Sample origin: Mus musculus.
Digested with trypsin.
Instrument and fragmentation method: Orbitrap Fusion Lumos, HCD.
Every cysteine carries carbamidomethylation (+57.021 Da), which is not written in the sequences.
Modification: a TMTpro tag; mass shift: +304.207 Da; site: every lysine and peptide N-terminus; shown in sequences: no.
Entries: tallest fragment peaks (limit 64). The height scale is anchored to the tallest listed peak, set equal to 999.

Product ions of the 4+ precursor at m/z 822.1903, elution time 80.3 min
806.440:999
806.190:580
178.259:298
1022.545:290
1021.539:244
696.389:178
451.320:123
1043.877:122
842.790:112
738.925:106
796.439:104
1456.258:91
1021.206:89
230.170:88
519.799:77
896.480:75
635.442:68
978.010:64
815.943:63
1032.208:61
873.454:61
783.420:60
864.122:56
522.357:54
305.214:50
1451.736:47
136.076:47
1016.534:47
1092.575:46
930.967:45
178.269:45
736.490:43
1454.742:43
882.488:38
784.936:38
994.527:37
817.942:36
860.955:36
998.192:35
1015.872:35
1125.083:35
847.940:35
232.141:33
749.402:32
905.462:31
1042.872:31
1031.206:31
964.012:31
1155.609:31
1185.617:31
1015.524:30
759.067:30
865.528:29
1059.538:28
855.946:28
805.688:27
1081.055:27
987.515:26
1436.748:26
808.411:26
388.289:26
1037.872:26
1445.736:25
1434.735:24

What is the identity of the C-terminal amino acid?
K (lysine).

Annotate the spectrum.
451.320 (y1 +K); 522.357 (y2 +A); 635.442 (y3 +L); 736.490 (y4 +T); 865.528 (y5 +E); 847.940 (y11 2+); 905.462 (y12 2+ +D); 864.122 (y19 3+); 696.389 (b3 +YLD); 783.420 (b4 +S); 882.488 (b5 +V); 519.799 (b6 2+ +R); 738.925 (b10 2+); 796.439 (b11 2+ +D); 860.955 (b12 2+ +E); 896.480 (b13 2+ +A); 978.010 (b14 2+ +Y); 1059.538 (b15 2+ +Y); 815.943 (y11-CH4SO 2+); 873.454 (y12-CH4SO 2+); 806.190 (prec-CH4SO 4+); 817.942 (prec-NH3 4+); 136.076 (immonium Y); 305.214 (intact tag); 806.440 (prec-CH4SO 4+ 13C)

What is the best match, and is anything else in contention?
YLDSVRPLLDDEAYYRM(ox)ETLAK
Reliability: 0.99
Other candidates: -

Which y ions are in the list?
y1, y2, y3, y4, y5, y11, y12 and y19.

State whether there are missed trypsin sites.
The number of missed sites is 1: after R16.